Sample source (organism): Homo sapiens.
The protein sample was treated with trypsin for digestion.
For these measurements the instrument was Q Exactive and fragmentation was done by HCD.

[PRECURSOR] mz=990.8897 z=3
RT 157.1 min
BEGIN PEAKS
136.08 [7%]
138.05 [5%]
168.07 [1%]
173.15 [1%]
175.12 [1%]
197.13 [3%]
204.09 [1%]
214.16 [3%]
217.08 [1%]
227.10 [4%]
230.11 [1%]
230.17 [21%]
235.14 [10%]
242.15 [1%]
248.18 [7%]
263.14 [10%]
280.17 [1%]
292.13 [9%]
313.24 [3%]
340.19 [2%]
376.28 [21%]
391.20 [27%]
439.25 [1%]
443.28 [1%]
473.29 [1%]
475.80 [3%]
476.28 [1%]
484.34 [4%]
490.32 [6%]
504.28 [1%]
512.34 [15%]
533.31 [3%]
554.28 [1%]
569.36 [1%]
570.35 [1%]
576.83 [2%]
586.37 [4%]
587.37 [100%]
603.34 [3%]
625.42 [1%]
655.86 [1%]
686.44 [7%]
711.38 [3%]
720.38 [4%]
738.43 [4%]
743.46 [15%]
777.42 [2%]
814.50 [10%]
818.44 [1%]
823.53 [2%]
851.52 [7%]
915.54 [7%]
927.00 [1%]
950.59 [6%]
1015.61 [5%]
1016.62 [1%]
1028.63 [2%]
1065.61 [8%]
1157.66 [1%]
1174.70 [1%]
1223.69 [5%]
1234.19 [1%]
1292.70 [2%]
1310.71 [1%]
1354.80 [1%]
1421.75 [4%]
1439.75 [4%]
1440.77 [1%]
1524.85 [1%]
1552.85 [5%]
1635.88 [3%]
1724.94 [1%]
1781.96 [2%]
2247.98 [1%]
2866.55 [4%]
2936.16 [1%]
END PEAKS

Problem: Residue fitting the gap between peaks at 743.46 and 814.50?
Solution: Gap of 71.04 observed, consistent with residue mass 71.04 for alanine (A).

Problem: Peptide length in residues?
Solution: 24 residues long.

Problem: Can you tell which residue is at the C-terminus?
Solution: Residue: lysine (K).

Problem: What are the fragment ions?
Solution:
y1	376.28
y2	490.32
y3	587.37
y4	686.44
y5	743.46
y6	814.50
y7	915.54
y8	1028.63
y9	1157.66
y20(2+)	1234.19
b2	263.14
b3	391.20
b4	504.28
b7	1015.61
b10	1354.80
y2-NH3	473.29
y3-H2O	569.36
y3-NH3	570.35
b9-H2O	1223.69
a2	235.14
a4	476.28
internal VP	197.13
internal QI-CO	214.16
internal SE	217.08
internal PE	227.10
internal TAG	230.11
internal QI	242.15
internal YQ	292.13
internal PEI	340.19
internal PEIV	439.25
internal PGK[TMT6plex]	512.34
internal PEIVD	554.28
internal IPGK[TMT6plex]	625.42
internal PGK[TMT6plex]PE	738.43
internal PGK[TMT6plex]PEI	851.52
imm(Y)	136.08
cleaved tag	230.17

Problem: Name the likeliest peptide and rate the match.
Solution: VYQIPGK[TMT6plex]PEIVDSASELTAGVPNK[TMT6plex]
How sure: very high, 99%

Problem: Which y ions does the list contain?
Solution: y1, y2, y3, y4, y5, y6, y7, y8, y9 and y20.

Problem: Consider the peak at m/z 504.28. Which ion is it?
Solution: For m/z 504.28, the assignment is b4: the first 4 residues (VYQI), charge 1+.

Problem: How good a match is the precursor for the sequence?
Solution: Referenced to the computed m/z of 990.8899, the error is -0.2 ppm.

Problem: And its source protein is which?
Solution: Advanced glycosylation end product-specific receptor (AGER, Q15109), residues 117 to 140.